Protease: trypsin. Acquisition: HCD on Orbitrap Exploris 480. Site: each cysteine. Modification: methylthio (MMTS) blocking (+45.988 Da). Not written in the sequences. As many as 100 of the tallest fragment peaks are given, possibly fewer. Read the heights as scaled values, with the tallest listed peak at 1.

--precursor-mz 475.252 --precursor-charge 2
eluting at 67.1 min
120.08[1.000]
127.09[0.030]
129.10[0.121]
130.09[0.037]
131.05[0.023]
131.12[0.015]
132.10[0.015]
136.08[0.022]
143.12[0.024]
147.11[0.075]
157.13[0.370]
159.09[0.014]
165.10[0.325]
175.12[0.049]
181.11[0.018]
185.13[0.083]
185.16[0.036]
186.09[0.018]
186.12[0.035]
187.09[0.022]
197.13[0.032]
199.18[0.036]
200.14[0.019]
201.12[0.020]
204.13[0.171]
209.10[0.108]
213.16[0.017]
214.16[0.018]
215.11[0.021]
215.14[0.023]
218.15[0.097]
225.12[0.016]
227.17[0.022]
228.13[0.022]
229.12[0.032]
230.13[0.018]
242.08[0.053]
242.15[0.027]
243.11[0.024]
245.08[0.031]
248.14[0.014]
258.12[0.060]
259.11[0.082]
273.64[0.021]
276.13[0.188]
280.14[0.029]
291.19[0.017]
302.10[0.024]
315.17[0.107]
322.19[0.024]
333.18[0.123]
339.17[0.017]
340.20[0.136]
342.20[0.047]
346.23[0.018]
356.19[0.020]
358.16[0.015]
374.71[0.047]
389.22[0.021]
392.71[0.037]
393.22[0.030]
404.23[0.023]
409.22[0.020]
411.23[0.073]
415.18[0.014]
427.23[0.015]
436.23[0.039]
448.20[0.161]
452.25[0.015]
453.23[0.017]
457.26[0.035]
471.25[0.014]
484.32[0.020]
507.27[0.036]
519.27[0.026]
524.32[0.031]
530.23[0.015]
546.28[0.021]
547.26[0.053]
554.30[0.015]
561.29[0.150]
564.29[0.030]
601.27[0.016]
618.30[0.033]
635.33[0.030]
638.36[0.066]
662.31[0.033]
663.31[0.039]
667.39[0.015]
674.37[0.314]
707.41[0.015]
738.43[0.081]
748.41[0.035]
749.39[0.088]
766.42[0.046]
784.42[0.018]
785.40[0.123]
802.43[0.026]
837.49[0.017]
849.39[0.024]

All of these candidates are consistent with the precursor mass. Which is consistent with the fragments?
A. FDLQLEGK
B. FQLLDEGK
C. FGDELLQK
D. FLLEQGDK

Which one? B, FQLLDEGK. Totals of matched b and y ions: 4 for A, 9 for B, 2 for C and 2 for D.

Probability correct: 0.99
Peak identities: 147.11 y_1; 204.13 y_2; 333.18 y_3; 448.20 y_4; 561.29 y_5; 674.37 y_6; 802.43 y_7; 276.13 b_2; 389.22 b_3; 129.10 y_1-H2O; 130.09 y_1-NH3; 186.12 y_2-H2O; 315.17 y_3-H2O; 784.42 y_7-H2O; 785.40 y_7-NH3; 392.71 y_7-H2O++; 258.12 b_2-H2O; 259.11 b_2-NH3; 248.14 a_2; 199.18 internal-LL-CO; 201.12 internal-LD-CO; 214.16 internal-QL-CO; 227.17 internal-LL; 229.12 internal-LD; 242.15 internal-QL; 245.08 internal-DE; 302.10 internal-DEG; 342.20 internal-LLD; 358.16 internal-LDE; 415.18 internal-LDEG; 471.25 internal-LLDE; 120.08 F immonium